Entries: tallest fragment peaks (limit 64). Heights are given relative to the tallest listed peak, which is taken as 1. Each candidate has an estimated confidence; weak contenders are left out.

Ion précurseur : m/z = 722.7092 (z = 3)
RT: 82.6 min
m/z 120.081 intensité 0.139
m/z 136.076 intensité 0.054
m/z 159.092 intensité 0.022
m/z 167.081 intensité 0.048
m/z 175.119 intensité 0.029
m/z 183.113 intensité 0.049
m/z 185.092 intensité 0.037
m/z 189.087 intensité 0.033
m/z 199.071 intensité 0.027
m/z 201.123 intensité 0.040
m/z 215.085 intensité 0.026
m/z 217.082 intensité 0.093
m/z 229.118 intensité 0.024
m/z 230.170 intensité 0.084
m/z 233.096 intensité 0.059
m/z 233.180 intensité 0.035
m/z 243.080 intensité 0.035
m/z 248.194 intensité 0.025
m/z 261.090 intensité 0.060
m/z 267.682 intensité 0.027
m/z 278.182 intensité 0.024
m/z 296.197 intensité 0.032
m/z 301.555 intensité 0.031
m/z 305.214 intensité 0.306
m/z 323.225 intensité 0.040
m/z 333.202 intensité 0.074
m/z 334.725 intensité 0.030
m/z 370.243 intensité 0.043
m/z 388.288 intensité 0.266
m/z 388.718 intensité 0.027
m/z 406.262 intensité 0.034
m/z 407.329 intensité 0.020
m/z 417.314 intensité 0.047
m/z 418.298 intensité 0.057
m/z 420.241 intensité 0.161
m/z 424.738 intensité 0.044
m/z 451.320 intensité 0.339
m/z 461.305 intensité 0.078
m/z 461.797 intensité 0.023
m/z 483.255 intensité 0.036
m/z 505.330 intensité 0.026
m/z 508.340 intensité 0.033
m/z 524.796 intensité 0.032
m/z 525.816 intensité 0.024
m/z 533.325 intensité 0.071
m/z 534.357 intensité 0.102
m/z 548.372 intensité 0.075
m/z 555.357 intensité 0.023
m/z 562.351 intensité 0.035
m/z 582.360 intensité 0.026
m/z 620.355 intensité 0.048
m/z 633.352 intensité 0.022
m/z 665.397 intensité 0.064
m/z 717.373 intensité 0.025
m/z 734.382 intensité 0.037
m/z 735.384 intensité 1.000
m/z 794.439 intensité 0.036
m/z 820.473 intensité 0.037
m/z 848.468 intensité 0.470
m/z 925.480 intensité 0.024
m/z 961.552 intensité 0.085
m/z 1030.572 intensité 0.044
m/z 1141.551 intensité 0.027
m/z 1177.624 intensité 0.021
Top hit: [+304.2071]-DLSDLISEMEM[+15.9949]MK[+304.2071] [0.50]; [+304.2071]-DLSDLISEM[+15.9949]EMMK[+304.2071] [0.40]
Measured neutral mass: 2165.106 Da
What each peak is (top candidate):
451.320,y1
582.360,y2
420.241,b1
533.325,b2
620.355,b3
735.384,b4
848.468,b5
961.552,b6
1177.624,b8
665.397,y3-CH4SO
794.439,y4-CH4SO
925.480,y5-CH4SO
1141.551,y7-CH4SO
717.373,b4-H2O
1030.572,b7-H2O
505.330,a2
820.473,a5
183.113,int LS-H2O
189.087,int SE-CO
199.071,int SE-H2O
201.123,int LS
217.082,int SE
229.118,int DL
233.096,int EM-CO
243.080,int EM-H2O
261.090,int EM
305.214,tag ion

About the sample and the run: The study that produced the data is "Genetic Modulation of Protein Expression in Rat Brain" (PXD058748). The origin of the sample is Rattus norvegicus. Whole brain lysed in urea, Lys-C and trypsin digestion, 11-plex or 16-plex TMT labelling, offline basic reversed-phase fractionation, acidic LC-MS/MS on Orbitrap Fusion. Sample conditions: material: whole brain. Digestion was done with trypsin. Spectra were acquired by HCD fragmentation; the instrument was Orbitrap Fusion.